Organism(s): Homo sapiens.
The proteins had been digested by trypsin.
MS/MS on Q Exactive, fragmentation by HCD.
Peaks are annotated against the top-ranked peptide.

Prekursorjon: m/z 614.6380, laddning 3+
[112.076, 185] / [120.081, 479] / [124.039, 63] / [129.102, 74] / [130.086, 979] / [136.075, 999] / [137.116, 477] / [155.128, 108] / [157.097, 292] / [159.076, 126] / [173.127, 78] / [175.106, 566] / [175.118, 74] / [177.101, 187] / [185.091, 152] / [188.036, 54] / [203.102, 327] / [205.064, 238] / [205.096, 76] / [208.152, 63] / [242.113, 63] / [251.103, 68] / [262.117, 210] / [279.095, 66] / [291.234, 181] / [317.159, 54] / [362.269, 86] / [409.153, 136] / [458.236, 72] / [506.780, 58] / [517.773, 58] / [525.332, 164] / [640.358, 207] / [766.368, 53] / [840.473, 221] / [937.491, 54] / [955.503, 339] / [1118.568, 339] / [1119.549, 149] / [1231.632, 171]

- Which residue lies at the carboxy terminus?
  Lysine, K.

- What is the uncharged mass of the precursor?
  The m/z less the proton mass (1.00728), all multiplied by 3, is 1840.892 Da.

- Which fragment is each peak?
  155.128 -> y1; 291.234 -> y2; 362.269 -> y3; 525.332 -> y4; 640.358 -> y5; 840.473 -> y7; 955.503 -> y8; 1118.568 -> y9; 1231.632 -> y10; 203.102 -> b2; 137.116 -> y1-H2O; 173.127 -> y3-NH3++; 937.491 -> y8-H2O; 185.091 -> b2-H2O; 242.113 -> b3-H2O; 175.106 -> a2; 159.076 -> int(TG); 177.101 -> int(GF-CO); 205.064 -> int(GM(+15.99)); 205.096 -> int(GF); 208.152 -> int(AK(+8.01)); 251.103 -> int(YD-CO); 262.117 -> int(GFG); 279.095 -> int(YD); 409.153 -> int(GFGM(+15.99)); 120.081 -> imm F; 136.075 -> imm Y

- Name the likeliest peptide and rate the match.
  TTGFGM(+15.99)IYDSLDYAK(+8.01)K(+8.01)
Posterior probability: 99%